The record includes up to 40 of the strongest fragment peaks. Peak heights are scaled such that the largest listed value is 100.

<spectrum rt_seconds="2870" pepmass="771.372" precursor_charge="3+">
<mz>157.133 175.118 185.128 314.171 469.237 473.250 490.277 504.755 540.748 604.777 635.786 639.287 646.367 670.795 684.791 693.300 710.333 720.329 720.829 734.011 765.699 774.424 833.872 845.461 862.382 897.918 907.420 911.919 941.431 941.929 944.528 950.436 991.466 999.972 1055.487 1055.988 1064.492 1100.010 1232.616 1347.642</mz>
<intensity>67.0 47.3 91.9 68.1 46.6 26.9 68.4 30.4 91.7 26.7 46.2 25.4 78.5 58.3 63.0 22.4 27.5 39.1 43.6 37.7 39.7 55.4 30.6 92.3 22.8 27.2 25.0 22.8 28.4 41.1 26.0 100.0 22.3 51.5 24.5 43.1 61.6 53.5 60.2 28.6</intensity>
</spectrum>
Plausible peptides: {"LAEVSNSIIDQC[Carbamidomethyl]VAQGVPFAR plus a calcium ion in place of two protons (+37.947 Da), site not determined": "90%"}
Protein match: succinate dehydrogenase (sdhA, A0A0S3UKA6)
Residues: 118-138
Organism: Prevotella intermedia
Observed mass: 2311.094 Da
Fragment assignments: y17(2+) at 950.44 | y8 at 845.46 | b2 at 185.13 | y6 at 646.37 | y4 at 490.28 | b3 at 314.17 | a2 at 157.13 | y12-NH3(2+) at 684.79 | y19(2+) at 1064.49 | y11 at 1232.62 | y7 at 774.42 | y20(2+) at 1100.01 | y18(2+) at 999.97 | y1 at 175.12 | y19-NH3(2+) at 1055.99 | y17-NH3(2+) at 941.93 | precursor-NH3(3+) at 765.70 | y17-H2O(2+) at 941.43 | y16-H2O(2+) at 897.92 | y4-NH3 at 473.25 | y9 at 944.53 | y19-H2O(2+) at 1055.49 | y12(2+) at 693.30 | y18-NH3(2+) at 991.47

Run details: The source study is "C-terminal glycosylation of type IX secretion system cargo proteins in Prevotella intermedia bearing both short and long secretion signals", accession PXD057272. The sample is from Prevotella intermedia ATCC 25611 = DSM 20706. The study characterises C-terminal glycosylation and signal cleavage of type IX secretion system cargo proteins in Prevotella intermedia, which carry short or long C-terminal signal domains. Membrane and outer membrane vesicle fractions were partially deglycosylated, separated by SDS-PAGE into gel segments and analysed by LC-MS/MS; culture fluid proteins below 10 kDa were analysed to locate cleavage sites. The sample: strain: ATCC 25611; medium: brain-heart infusion and tryptic soy broth with hemin, vitamin K and cysteine; time: 24 h growth. Proteolysis: trypsin. The instrument in this experiment was Orbitrap Fusion Lumos.